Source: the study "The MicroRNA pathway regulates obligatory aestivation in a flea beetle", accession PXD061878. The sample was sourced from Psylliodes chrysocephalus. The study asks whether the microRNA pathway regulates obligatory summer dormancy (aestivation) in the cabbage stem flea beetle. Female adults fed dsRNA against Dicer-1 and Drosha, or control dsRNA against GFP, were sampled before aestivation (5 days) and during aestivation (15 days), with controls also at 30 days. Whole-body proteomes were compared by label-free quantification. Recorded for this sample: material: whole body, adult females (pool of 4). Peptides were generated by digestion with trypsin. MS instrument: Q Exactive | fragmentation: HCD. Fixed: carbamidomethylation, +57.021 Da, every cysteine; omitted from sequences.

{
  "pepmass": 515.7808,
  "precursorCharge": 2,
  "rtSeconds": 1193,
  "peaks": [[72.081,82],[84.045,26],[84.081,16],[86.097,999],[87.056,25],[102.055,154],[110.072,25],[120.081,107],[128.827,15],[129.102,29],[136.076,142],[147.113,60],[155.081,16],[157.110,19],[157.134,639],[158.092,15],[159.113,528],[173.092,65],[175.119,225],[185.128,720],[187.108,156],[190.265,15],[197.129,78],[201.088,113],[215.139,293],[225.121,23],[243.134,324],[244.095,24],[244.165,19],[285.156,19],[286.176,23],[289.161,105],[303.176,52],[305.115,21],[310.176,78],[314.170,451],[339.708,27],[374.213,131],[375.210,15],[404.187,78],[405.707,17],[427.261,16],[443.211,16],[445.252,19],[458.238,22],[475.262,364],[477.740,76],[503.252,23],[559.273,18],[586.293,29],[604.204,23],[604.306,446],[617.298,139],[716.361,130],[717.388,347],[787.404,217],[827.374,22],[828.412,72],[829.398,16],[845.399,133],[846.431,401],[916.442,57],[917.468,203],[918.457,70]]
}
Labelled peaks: 175.12 is y1 +R | 303.18 is y2 +Q | 374.21 is y3 +A | 475.26 is y4 +T | 604.31 is y5 +E | 717.39 is y6 +L | 846.43 is y7 +E | 917.47 is y8 +A | 185.13 is b2 +LA | 314.17 is b3 +E | 157.11 is y1-H2O | 158.09 is y1-NH3 | 458.24 is y4-NH3 | 586.29 is y5-H2O | 829.40 is y7-NH3 | 157.13 is a2 | 286.18 is a3 | 155.08 is internal TA-H2O | 173.09 is internal TA | 201.09 is internal AE | 215.14 is internal EL-CO | 225.12 is internal EL-H2O | 243.13 is internal EL | 443.21 is internal AELE | 84.05 is imm(E-H2O) | 86.10 is imm(L/I) | 102.06 is imm(E)
Leading candidate: LAELETAQR
Estimated confidence: almost certain, 99%
Modified residues: none; Explained intensity: 69%; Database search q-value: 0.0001; Taxon: Psylliodes chrysocephalus; Measured neutral mass: 1029.547 Da